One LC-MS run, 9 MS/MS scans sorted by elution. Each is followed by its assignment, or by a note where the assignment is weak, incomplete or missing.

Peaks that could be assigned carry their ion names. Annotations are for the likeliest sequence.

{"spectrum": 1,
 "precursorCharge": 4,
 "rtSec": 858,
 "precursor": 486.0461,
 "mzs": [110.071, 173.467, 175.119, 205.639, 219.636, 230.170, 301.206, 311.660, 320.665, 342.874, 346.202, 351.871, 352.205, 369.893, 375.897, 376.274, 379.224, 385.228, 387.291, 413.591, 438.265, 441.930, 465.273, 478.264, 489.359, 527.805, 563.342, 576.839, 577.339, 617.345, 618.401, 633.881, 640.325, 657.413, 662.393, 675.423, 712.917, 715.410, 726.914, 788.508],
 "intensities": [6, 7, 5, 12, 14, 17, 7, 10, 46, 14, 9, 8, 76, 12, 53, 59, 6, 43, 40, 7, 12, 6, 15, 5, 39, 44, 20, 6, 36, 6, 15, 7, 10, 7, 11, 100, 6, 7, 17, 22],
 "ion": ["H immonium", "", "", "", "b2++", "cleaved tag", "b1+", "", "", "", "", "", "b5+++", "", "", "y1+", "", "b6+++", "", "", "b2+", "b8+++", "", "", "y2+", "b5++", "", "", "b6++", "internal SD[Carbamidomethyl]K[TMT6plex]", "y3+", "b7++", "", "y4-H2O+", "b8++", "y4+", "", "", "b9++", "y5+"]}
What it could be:
  [TMT6plex]-AHSD[Carbamidomethyl]K[TMT6plex]VIGELK[TMT6plex] (0.70)
  other (0.30)

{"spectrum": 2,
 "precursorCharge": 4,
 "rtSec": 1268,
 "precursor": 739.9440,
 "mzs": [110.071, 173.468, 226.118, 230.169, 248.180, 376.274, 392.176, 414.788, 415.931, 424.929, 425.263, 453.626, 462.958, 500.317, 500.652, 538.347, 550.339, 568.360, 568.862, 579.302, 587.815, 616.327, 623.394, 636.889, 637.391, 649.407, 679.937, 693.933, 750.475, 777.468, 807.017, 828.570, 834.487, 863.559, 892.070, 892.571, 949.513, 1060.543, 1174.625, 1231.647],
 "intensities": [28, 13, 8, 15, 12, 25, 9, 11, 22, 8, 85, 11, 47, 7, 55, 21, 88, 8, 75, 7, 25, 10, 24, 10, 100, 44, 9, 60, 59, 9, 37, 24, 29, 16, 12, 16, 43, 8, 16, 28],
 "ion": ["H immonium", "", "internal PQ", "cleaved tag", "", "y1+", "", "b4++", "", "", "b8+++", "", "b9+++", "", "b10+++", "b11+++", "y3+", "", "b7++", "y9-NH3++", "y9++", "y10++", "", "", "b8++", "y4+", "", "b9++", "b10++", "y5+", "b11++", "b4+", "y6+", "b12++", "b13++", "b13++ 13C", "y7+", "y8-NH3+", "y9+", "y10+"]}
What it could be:
  [TMT6plex]-K[TMT6plex]AGLPPNHIILLGPQN[Deamidated]GQVSSK[TMT6plex] (0.99)
PTMs: a TMT 6/10/11-plex tag on the N-terminus, a TMT 6/10/11-plex tag on K1, deamidation on N16 and a TMT 6/10/11-plex tag on K22; Precursor mass error: -0.3 ppm; Matched intensity: 88%

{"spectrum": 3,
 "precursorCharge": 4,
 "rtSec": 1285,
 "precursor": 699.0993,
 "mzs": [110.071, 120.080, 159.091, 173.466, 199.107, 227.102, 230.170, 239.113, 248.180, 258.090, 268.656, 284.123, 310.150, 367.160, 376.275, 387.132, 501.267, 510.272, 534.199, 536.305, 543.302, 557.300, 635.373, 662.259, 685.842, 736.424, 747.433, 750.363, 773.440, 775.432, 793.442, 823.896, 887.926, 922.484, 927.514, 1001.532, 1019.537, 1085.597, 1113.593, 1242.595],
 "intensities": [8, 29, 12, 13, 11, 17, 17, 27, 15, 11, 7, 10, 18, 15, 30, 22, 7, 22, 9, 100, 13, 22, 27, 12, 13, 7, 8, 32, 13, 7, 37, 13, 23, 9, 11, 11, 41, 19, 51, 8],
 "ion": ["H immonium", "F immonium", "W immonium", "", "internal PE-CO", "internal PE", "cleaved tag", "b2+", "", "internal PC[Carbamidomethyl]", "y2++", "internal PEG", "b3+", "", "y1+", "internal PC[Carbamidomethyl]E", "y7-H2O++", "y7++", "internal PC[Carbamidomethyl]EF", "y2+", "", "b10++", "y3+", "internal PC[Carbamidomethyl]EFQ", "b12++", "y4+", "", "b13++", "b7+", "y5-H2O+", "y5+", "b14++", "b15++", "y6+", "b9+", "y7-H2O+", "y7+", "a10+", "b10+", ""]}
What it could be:
  THAPRPLPGWPC[Carbamidomethyl]EFQPEGTVC[Carbamidomethyl]K[TMT6plex] (0.99)
PTMs: carbamidomethylation on C12, carbamidomethylation on C21 and a TMT 6/10/11-plex tag on K22; Precursor mass error: -1.7 ppm; Matched intensity: 91%

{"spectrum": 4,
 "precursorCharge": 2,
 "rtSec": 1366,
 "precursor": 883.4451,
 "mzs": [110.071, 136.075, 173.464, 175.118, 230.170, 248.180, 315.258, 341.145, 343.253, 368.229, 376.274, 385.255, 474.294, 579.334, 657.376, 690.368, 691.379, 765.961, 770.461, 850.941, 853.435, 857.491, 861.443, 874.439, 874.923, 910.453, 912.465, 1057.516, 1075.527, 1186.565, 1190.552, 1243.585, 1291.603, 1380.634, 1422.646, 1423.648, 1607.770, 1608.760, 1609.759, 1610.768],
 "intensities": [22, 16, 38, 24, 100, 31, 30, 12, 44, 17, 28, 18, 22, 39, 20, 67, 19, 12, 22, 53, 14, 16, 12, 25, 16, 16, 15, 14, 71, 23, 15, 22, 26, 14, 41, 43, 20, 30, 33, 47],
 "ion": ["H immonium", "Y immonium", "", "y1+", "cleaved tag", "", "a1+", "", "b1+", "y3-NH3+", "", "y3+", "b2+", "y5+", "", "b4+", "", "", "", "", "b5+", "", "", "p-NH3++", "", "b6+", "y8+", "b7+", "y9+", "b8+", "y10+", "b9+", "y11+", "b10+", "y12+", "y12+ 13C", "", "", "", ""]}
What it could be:
  [TMT6plex]-IMTDYGFEGHPLR selected as M+1 (0.90)
PTMs: a TMT 6/10/11-plex tag on the N-terminus; Matched intensity: 64%

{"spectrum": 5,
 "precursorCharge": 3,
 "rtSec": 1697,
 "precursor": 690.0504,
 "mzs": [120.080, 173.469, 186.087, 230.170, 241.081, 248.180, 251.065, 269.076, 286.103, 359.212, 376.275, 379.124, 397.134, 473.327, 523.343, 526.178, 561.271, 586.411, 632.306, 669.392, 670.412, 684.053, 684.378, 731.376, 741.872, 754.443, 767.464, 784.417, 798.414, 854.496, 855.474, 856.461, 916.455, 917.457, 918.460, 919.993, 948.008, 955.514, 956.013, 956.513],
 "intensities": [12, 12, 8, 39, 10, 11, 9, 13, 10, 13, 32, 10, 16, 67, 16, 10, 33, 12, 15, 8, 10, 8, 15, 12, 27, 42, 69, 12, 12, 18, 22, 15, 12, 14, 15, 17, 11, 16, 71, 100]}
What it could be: no reliable match

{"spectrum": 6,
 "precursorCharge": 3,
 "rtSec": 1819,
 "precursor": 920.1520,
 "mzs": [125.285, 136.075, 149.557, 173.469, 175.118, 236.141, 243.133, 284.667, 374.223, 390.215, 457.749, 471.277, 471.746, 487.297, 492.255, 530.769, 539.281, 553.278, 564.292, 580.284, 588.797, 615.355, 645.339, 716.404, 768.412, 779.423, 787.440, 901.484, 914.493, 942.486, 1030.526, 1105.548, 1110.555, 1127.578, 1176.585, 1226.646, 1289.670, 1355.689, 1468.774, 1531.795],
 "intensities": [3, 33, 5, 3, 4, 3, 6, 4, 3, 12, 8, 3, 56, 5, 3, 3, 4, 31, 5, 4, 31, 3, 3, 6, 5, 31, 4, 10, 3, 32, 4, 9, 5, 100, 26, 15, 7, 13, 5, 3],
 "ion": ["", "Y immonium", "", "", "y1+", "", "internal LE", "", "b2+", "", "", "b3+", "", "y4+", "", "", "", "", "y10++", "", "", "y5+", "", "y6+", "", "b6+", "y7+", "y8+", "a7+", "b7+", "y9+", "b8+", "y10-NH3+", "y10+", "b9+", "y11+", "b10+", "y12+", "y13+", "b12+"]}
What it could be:
  [TMT6plex]-SGPPPNYYAILEVPENATQAQIR selected as M+1 (0.99)
PTMs: a TMT 6/10/11-plex tag on the N-terminus; Matched intensity: 65%

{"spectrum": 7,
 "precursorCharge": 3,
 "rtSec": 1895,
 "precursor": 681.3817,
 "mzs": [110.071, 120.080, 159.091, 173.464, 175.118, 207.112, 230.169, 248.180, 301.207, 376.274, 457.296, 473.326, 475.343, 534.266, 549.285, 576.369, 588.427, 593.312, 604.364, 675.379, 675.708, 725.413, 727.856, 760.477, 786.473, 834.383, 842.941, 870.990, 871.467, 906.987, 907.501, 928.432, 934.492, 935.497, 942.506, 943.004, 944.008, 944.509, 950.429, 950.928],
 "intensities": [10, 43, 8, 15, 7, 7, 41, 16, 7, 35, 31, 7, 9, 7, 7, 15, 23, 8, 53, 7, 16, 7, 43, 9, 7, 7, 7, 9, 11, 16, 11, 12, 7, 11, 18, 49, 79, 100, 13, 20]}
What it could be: not identified

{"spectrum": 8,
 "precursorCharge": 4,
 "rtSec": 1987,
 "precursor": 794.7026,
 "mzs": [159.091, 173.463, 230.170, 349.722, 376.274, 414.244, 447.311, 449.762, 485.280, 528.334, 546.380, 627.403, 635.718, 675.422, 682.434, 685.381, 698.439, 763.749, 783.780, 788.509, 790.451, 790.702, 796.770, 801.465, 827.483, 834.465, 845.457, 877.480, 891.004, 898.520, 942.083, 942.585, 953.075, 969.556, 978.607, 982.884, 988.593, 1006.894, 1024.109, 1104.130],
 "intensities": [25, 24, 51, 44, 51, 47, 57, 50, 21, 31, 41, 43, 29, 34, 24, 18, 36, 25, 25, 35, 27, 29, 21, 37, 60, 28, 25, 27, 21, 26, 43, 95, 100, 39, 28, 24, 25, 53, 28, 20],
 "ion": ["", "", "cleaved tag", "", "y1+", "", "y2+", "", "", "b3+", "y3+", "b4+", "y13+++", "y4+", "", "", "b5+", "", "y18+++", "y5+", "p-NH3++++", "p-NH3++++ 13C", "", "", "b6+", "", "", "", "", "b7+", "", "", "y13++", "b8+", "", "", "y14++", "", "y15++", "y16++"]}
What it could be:
  [TMT6plex]-GLQVAEAAC[Carbamidomethyl]AAPELLK[TMT6plex]GEVLEVAK[TMT6plex] plus a sodium ion in place of a proton (+21.982 Da), site not determined (0.90)

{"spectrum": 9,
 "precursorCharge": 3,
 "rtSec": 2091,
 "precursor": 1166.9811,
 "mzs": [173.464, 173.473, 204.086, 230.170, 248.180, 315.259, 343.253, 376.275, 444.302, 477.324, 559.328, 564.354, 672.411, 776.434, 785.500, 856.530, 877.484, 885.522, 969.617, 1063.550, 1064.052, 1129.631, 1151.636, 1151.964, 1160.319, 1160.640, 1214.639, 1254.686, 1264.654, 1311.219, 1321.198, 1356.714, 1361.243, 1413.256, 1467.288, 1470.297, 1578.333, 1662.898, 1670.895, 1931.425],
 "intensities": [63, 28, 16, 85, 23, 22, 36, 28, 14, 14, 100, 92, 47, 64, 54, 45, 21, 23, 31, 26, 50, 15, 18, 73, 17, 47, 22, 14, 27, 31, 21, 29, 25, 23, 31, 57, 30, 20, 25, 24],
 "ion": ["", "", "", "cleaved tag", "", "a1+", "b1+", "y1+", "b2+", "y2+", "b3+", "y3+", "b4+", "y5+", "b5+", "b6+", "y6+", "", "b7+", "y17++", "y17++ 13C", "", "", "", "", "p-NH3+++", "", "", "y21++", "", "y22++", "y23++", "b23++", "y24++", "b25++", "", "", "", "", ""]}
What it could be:
  [TMT6plex]-LTDLLALTSTLPGSRPYVESYLTPDSTK[TMT6plex] selected as M+2 (0.90)
PTMs: a TMT 6/10/11-plex tag on the N-terminus and a TMT 6/10/11-plex tag on K28; Matched intensity: 65%

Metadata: Taxonomy: Thermochaetoides thermophila. The digest was prepared with trypsin. Instrument used: Q Exactive Plus. Fragmentation used: HCD.